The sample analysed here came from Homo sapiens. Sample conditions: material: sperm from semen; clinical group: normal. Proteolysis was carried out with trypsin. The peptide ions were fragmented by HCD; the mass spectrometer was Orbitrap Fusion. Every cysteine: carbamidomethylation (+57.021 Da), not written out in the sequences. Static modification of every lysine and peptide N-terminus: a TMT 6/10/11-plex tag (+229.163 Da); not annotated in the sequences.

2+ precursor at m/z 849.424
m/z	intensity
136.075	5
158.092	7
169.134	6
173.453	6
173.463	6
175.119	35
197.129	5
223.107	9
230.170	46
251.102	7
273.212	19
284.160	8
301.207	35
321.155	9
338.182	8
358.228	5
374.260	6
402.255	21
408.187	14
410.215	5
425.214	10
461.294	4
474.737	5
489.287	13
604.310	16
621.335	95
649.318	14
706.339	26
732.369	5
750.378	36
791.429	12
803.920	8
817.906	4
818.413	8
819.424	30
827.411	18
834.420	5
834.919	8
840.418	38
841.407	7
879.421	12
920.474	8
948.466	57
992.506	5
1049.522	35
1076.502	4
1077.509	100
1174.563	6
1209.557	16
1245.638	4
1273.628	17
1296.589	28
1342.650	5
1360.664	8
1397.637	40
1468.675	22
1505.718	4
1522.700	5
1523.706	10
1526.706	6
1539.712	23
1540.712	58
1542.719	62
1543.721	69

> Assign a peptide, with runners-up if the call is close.
ATSCGLEEPVSYR
Conf.: 99%
Lower-ranked matches: none found

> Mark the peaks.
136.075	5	Y immonium
158.092	7	y1-NH3
169.134	6	PV-CO internal
173.453	6	?
173.463	6	?
175.119	35	y1
197.129	5	PV internal
223.107	9	SY-CO internal
230.170	46	cleaved tag
251.102	7	SY internal
273.212	19	a1
284.160	8	PVS internal
301.207	35	b1
321.155	9	y2-NH3
338.182	8	y2
358.228	5	?
374.260	6	a2
402.255	21	b2
408.187	14	y3-NH3
410.215	5	?
425.214	10	y3
461.294	4	a3
474.737	5	?
489.287	13	b3
604.310	16	y5-NH3
621.335	95	y5
649.318	14	b4
706.339	26	b5
732.369	5	y6-H2O
750.378	36	y6
791.429	12	a6
803.920	8	?
817.906	4	?
818.413	8	?
819.424	30	b6
827.411	18	?
834.420	5	?
834.919	8	?
840.418	38	precursor-H2O++
841.407	7	?
879.421	12	y7
920.474	8	a7
948.466	57	b7
992.506	5	y8
1049.522	35	y9
1076.502	4	?
1077.509	100	b8
1174.563	6	b9
1209.557	16	y10
1245.638	4	a10
1273.628	17	b10
1296.589	28	y11
1342.650	5	b11-H2O
1360.664	8	b11
1397.637	40	y12
1468.675	22	?
1505.718	4	b12-H2O
1522.700	5	?
1523.706	10	?
1526.706	6	?
1539.712	23	?
1540.712	58	?
1542.719	62	?
1543.721	69	?

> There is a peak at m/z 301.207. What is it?
The ion b1 gives the peak at m/z 301.207; it corresponds to the first residue (A), charge 1+.